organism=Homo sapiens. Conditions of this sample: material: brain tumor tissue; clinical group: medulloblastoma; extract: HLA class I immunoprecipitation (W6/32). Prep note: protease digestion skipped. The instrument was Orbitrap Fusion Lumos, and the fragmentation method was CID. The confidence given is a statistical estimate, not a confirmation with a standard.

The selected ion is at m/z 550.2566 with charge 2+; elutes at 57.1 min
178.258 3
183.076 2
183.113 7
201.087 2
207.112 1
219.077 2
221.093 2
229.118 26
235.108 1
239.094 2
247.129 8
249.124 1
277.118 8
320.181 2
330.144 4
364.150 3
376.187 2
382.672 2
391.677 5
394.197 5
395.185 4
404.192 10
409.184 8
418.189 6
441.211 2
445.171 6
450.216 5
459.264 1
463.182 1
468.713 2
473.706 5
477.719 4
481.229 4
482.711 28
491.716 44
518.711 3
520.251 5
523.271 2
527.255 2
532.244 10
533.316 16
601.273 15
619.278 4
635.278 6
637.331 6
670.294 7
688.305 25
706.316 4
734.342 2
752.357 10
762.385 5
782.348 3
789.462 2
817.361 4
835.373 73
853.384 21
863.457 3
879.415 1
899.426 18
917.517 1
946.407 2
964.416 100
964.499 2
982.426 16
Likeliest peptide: EAFDRSFEV
Confidence: secure, 99%
Modifications: none | Formula: C49H70N12O17 | Theoretical neutral mass: 1098.4982 Da | Protein's organism: Homo sapiens | Observed mass: 1098.499 Da | Order taken from the database: E1-A2
Fragment ions: 183.076 is b2-18, 201.087 is b2, 207.112 is internal SF-28, 229.118 is y2-18, 235.108 is internal SF, 247.129 is y2, 249.124 is internal FE-28, 277.118 is internal FE, 330.144 is b3-18, 364.150 is internal SFE, 376.187 is y3-18, 394.197 is y3, 418.189 is b7-18(2+), 441.211 is y7-18(2+), 445.171 is b4-18, 450.216 is y7(2+), 463.182 is b4, 481.229 is y4, 482.711 is b8-18(2+), 491.716 is b8(2+), 520.251 is internal RSFE, 601.273 is b5-18, 619.278 is b5, 637.331 is y5, 688.305 is b6-18, 706.316 is b6, 734.342 is y6-18, 752.357 is y6, 835.373 is b7-18, 853.384 is b7, 899.426 is y7, 964.416 is b8-18, 982.426 is b8